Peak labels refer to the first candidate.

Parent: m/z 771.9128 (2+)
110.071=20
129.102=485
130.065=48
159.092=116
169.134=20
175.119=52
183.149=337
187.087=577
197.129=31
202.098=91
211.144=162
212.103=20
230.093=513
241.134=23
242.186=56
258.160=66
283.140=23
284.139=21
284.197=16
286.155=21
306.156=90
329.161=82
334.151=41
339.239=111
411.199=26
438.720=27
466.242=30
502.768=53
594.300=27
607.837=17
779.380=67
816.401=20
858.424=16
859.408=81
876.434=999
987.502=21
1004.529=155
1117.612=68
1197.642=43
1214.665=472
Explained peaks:
| m/z | ion |
|---|---|
| 175.119 | y1 +R |
| 466.242 | y4 +GFS |
| 594.300 | y5 +Q |
| 779.380 | y7 +GQ |
| 876.434 | y8 +P |
| 438.720 | y8++ |
| 1004.529 | y9 +K |
| 502.768 | y9++ |
| 1117.612 | y10 +I |
| 1214.665 | y11 +P |
| 607.837 | y11++ |
| 230.093 | b1 +(carb)-W |
| 329.161 | b2 +V |
| 858.424 | y8-H2O |
| 859.408 | y8-NH3 |
| 987.502 | y9-NH3 |
| 1197.642 | y11-NH3 |
| 202.098 | a1 |
| 169.134 | int VP-CO |
| 183.149 | int PI-CO |
| 197.129 | int VP |
| 211.144 | int PI |
| 242.186 | int IK |
| 283.140 | int PGQ |
| 339.239 | int PIK |
| 411.199 | int PGQQ |
| 159.092 | Imm-W |
Best hit: (carb)-WVPIKPGQQGFSR (prob. 0.99)
Elemental formula: C71H107N21O18 | Matched intensity: 72% | Bond coverage: 9 of 12 | Neutral mass: 1541.811 Da

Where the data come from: The origin of the sample is Homo sapiens. Conditions of this sample: clinical group: histologically normal; time: adult; material: CD4+ T cells; extract: basic reversed-phase peptide fractionation; method: basic reversed-phase fractionation, LTQ Orbitrap Velos; fraction: 14. The protease here was trypsin. The peptide ions were fragmented by HCD.